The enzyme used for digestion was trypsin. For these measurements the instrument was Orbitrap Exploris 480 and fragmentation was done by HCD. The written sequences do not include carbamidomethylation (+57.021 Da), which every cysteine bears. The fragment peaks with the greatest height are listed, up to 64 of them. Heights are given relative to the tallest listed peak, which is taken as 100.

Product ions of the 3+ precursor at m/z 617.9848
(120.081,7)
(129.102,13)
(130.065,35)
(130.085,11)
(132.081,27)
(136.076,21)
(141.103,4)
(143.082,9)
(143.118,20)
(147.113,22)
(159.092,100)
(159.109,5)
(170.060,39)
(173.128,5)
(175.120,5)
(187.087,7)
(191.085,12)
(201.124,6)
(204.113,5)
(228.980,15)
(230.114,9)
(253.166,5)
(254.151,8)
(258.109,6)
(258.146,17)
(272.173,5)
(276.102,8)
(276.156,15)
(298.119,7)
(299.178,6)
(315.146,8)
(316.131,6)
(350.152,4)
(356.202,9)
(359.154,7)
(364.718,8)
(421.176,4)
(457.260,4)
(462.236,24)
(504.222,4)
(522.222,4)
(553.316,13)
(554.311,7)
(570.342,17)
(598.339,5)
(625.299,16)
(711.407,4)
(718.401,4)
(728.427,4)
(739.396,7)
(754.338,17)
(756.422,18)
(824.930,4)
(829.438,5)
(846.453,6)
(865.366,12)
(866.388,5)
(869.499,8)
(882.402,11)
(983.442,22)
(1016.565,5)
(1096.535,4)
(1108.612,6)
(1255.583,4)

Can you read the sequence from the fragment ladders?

For the precursor at m/z 617.9848 in charge state 3+, the neutral mass is 1850.933 Da.

y ladder (C-terminus first), start = water + proton (19.018):
y1 147.113: +128.095 = K
y2 276.156: +129.043 = E
y3 462.236: +186.080 = W
y4 625.299: +163.063 = Y
y5 754.338: +129.039 = E
y6 882.402: +128.064 = Q
y7 983.442: +101.040 = T
y8 1096.535: +113.093 = L/I
Between the last y ion and the whole peptide (MH+): 755.40 = an open gap

The b series is read from the N-terminus and starts from a proton (1.007):
b2 315.146: +314.139 = maybe Q + W; order not shown
b3 457.260: +142.114 = K(+14.02)
b4 570.342: +113.082 = L/I
b5 756.422: +186.080 = W
b6 869.499: +113.077 = L/I

So far the sequence reads (314.139 Da)K(me)LWLTQEYWEK, with masses in place of the unread parts. Any L could be I.

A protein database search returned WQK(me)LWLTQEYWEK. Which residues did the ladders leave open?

314.139 = WQ (calculated 314.138)
Peptide mass: 1850.936 Da (calculated).

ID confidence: 0.90
Ions assigned: 147.113 (y1), 276.156 (y2), 462.236 (y3), 625.299 (y4), 754.338 (y5), 882.402 (y6), 983.442 (y7), 1096.535 (y8), 315.146 (b2), 457.260 (b3), 570.342 (b4), 756.422 (b5), 869.499 (b6), 129.102 (y1-H2O), 130.085 (y1-NH3), 258.146 (y2-H2O), 865.366 (y6-NH3), 824.930 (y12-NH3(2+)), 298.119 (b2-NH3), 553.316 (b4-NH3), 739.396 (b5-NH3), 728.427 (a5), 230.114 (int TQ), 258.109 (int QE), 316.131 (int WE), 350.152 (int YW), 359.154 (int TQE), 421.176 (int QEY), 522.222 (int TQEY), 136.076 (immonium Y), 159.092 (immonium W)